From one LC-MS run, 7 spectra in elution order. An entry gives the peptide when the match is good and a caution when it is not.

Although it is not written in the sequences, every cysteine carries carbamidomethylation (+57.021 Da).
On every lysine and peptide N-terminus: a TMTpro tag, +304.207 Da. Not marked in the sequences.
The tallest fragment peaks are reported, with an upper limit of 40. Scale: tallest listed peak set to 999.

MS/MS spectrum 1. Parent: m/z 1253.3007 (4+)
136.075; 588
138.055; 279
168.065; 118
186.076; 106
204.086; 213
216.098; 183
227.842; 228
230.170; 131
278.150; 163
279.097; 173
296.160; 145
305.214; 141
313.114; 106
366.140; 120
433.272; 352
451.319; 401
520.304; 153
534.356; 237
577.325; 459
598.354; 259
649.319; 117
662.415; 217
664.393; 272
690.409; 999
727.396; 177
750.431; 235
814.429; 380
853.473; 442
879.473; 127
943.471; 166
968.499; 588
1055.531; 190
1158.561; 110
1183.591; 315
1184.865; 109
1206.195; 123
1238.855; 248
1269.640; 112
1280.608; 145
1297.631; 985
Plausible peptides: {"QSGLYDSQNPPTVNNCAQDRES(ph)PDGSYTEEQSQESEM(ox)K": 0.60, "QSGLYDSQNPPTVNNCAQDRESPDGS(ph)YTEEQSQESEM(ox)K": 0.15, "QSGLYDSQNPPTVNNCAQDRESPDGSYT(ph)EEQSQESEM(ox)K": 0.05, "QSGLYDSQNPPT(ph)VNNCAQDRESPDGSYTEEQSQESEM(ox)K": 0.05}
From protein: Formin-binding protein 1 (FNBP1, Q96RU3)
Ions assigned (best match):
136.075 → imm Y
216.098 → internal SQ
278.150 → internal PPT-H2O
279.097 → internal YD
296.160 → internal PPT
305.214 → intact tag
433.272 → b1
451.319 → y1
520.304 → b2
534.356 → y2-CH4SO
577.325 → b3
598.354 → y2
662.415 → a4
690.409 → b4
727.396 → y3
750.431 → y4-CH4SO
814.429 → y4
853.473 → b5
879.473 → y5-CH4SO
943.471 → y5
968.499 → b6
1055.531 → b7
1158.561 → y7
1183.591 → b8
1269.640 → a9
1280.608 → b9-NH3
1297.631 → b9

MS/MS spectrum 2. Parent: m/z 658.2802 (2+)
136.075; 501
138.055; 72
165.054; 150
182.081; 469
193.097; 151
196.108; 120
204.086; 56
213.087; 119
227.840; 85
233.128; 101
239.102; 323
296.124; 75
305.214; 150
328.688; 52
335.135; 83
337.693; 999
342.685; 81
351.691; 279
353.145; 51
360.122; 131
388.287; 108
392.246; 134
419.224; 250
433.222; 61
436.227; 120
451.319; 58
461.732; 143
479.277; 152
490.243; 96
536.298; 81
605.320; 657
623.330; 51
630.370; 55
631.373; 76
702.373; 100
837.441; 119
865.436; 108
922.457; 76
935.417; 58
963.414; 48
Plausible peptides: {"SSGSS(ph)LAS(ph)R": 0.55, "SSGS(ph)SLAS(ph)R": 0.20, "SSGS(ph)S(ph)LASR": 0.10}
From protein: PHD finger protein 20-like protein 1 (PHF20L1, A8MW92)
Ions assigned (best match):
305.214 → intact tag
392.246 → b1
479.277 → b2
536.298 → b3
605.320 → b4-H2O
623.330 → b4

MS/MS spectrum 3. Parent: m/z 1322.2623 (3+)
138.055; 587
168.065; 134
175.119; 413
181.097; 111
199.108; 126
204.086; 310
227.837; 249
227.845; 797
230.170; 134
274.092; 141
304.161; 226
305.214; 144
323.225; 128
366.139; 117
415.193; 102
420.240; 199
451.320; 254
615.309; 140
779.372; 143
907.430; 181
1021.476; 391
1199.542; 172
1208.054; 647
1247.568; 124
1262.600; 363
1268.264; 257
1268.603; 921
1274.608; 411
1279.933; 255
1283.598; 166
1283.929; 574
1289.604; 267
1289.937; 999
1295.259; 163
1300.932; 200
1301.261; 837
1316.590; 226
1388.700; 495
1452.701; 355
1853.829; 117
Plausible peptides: {"DTEEQNPETVNWEDRPST(ph)PTILGYEVM(ox)EER": 0.75, "DTEEQNPETVNWEDRPS(ph)TPTILGYEVM(ox)EER": 0.10}
From protein: Sorting nexin-16 (SNX16, P57768)
Ions assigned (best match):
175.119 → y1
304.161 → y2
305.214 → intact tag
415.193 → y3-H2O
420.240 → b1
615.309 → y5-CH4SO
779.372 → b4
907.430 → b5
1021.476 → b6
1208.054 → b18-H3PO4^2+
1247.568 → b8
1289.604 → parent-H3PO4^3+
1289.937 → parent-H3PO4^3+ 13C
1300.932 → parent-CH4SO^3+
1301.261 → parent-CH4SO^3+ 13C
1316.590 → parent-NH3^3+
1388.700 → y12-CH4SO
1452.701 → y12

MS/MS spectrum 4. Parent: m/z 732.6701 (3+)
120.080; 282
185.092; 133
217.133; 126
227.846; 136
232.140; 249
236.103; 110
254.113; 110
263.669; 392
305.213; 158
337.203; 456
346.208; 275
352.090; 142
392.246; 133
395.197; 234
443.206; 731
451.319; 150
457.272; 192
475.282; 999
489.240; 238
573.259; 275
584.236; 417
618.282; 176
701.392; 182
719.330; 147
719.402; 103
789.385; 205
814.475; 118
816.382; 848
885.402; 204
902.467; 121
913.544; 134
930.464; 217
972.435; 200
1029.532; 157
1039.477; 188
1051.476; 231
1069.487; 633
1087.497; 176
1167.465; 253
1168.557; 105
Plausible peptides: {"ST(ph)PFIVPSS(ph)PTEQEGR": 0.95}
Error: +0.5 ppm
Matched intensity: 67%
From protein: TP53-binding protein 1 (TP53BP1, Q12888)
Order not shown by the fragments: P3-I5, P7-S9, Q13-E14, G15-R16
Ions assigned:
120.080 → imm F
185.092 → internal PS
232.140 → y2
305.213 → intact tag
352.090 → internal PSS(ph)
392.246 → b1
443.206 → y8-H3PO4^2+
475.282 → b2-H3PO4
489.240 → y4
573.259 → b2
584.236 → y10^2+
618.282 → y5
719.330 → y6
719.402 → b4-H3PO4
816.382 → y7
885.402 → y8-H3PO4
902.467 → a5
930.464 → b5
972.435 → y9-H3PO4
1029.532 → b6
1069.487 → y10-H3PO4
1167.465 → y10
1168.557 → y11-H3PO4

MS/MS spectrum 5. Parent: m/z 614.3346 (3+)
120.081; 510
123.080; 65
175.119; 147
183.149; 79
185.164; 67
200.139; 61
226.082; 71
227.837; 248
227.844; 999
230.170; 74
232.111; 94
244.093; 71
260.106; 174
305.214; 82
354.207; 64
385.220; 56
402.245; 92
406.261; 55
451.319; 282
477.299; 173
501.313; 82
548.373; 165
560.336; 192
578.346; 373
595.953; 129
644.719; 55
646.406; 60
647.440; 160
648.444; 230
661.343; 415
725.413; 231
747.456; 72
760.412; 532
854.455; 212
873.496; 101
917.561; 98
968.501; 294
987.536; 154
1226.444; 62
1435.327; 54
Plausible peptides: {"TATFENIVCVLNR": 0.99}
Error: -1.0 ppm
Matched intensity: 58%
From protein: TNF receptor-associated factor 2 (TRAF2, Q12933)
Order not shown by the fragments: L11-N12
Ions assigned:
120.081 → imm F
175.119 → y1
226.082 → internal EN-H2O
232.111 → internal VC-CO
244.093 → internal EN
260.106 → internal VC
305.214 → intact tag
385.220 → y3-NH3
402.245 → y3
406.261 → b1
477.299 → b2
501.313 → y4
560.336 → b3-H2O
578.346 → b3
661.343 → y5
725.413 → b4
760.412 → y6
854.455 → b5
873.496 → y7
968.501 → b6
987.536 → y8

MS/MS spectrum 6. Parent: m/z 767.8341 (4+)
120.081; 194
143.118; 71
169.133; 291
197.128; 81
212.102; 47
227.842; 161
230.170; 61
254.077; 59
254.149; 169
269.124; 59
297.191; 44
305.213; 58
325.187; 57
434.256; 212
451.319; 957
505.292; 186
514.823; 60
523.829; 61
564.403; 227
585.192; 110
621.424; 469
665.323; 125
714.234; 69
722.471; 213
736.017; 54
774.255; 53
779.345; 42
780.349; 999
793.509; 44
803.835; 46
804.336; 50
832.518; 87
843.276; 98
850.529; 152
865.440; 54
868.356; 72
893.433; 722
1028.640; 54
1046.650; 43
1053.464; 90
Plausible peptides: {"EACDLCS(ph)DFS(ph)DEEPVGATGIK": 0.99}
Error: -0.6 ppm
Matched intensity: 84%
From protein: DNA excision repair protein ERCC-6-like 2 (ERCC6L2, Q5T890)
Order not shown by the fragments: S7-E13, P14-V15
Ions assigned:
120.081 → imm F
169.133 → internal PV-CO
197.128 → internal PV
254.149 → internal PVG
305.213 → intact tag
325.187 → internal PVGA
434.256 → b1
451.319 → y1
505.292 → b2
514.823 → y8-H2O^2+
523.829 → y8^2+
564.403 → y2
621.424 → y3
665.323 → b3
722.471 → y4
780.349 → b4
793.509 → y5
832.518 → y6-H2O
850.529 → y6
865.440 → a5
893.433 → b5
1028.640 → y8-H2O
1046.650 → y8
1053.464 → b6

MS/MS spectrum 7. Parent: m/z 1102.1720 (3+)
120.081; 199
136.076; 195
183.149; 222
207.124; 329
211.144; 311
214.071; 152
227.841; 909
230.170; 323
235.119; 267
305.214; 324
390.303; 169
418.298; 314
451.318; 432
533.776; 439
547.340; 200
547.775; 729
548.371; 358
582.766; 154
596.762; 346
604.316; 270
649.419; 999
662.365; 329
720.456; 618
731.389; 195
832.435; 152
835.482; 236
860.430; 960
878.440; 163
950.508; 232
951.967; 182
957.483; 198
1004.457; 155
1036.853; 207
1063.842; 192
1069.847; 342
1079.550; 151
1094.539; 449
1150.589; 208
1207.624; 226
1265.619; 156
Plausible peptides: {"IEDS(ph)EPHIPLIDDT(ph)DAEDDAPTK": 0.98}
Error: -0.9 ppm
Matched intensity: 68%
From protein: Plasma membrane calcium-transporting ATPase 1 (ATP2B1, P20020)
Order not shown by the fragments: S4-H7, I8-T14, P21-T22
Ions assigned:
183.149 → internal IP-CO
207.124 → internal PH-CO
211.144 → internal IP
235.119 → internal PH
305.214 → intact tag
390.303 → a1
418.298 → b1
451.318 → y1
547.340 → b2
547.775 → b7-H3PO4^2+
596.762 → b7^2+
604.316 → b8-H3PO4^2+
649.419 → y3
662.365 → b3
720.456 → y4
731.389 → b4-H3PO4
835.482 → y5
860.430 → b5-H3PO4
950.508 → y6
957.483 → b6-H3PO4
1079.550 → y7
1094.539 → b7-H3PO4
1150.589 → y8
1207.624 → b8-H3PO4
1265.619 → y9

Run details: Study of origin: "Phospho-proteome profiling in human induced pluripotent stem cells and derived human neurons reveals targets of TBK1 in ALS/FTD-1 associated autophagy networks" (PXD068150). Sample species: Homo sapiens. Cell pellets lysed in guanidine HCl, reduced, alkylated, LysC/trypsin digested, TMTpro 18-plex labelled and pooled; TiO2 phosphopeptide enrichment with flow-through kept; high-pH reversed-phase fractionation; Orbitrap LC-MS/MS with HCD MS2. The enzyme used for digestion was trypsin. MS2 fragmentation method: HCD.